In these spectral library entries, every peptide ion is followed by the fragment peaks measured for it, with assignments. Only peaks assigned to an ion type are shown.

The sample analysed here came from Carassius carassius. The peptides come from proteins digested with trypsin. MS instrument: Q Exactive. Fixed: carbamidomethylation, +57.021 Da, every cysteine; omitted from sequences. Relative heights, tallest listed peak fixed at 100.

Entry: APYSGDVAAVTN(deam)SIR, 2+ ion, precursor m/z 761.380
169.096 | 16.0 [b2]
175.119 | 2.4 [y1]
233.127 | 3.1 [internal PY-CO]
261.123 | 3.1 [internal PY]
332.161 | 4.9 [b3]
348.157 | 3.1 [internal PYS]
375.233 | 16.1 [y3]
520.206 | 12.7 [internal PYSGD]
591.234 | 6.0 [b6]
725.855 | 17.4 [y14++]
752.869 | 6.3 [p-NH3++]
832.451 | 73.0 [y8]
931.519 | 26.5 [y9]
1046.548 | 9.6 [y10]
1103.568 | 35.0 [y11]
1190.604 | 100.0 [y12]
1353.663 | 60.8 [y13]
Confidence: probable, 95%